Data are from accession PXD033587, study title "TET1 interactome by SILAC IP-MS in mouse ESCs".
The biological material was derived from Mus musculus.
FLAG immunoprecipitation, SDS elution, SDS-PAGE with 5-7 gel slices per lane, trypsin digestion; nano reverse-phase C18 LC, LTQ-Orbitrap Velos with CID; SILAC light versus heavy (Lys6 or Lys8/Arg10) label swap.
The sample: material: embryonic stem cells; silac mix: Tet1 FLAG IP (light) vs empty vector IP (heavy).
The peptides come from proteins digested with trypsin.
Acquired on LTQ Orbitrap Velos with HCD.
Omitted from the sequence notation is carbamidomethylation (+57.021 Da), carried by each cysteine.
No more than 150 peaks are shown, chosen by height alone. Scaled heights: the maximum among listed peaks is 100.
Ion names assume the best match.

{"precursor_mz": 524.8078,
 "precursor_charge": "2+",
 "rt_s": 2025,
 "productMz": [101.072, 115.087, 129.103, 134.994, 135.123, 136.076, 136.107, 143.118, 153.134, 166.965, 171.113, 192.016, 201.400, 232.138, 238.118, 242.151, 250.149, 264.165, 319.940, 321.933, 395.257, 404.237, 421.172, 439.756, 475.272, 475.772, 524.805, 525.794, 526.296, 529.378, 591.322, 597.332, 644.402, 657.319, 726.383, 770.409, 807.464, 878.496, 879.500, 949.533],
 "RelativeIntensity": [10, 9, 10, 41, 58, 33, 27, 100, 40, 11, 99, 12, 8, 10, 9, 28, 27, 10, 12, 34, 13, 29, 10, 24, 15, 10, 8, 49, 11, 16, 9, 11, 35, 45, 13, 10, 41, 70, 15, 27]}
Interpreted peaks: 143.118 a2, 171.113 b2, 878.496 y7, 135.123 y1-18, 807.464 y6, 153.134 y1, 644.402 y5, 136.076 imm(Y), 404.237 y6^2, 242.151 b3, 949.533 y8, 250.149 internal-DK(+6), 136.107 y1-17, 439.756 y7^2, 529.378 y4, 879.500 y7 isotope, 475.272 y8^2, 395.257 y3, 526.296 internal-YDK(+6)L, 421.172 internal-AAYD, 264.165 y2-18, 475.772 y8^2 isotope, 524.805 precursor^2
Putative IDs:
#1 VAAYDK(+6)LEK(+6), probability 99%
PTMs: a heavy SILAC label on K6 and a heavy SILAC label on K9
Mass error: +0.7 ppm
Matched intensity: 71%
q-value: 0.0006
Organism: Mus musculus
Residues the ladder does not order: L7-E8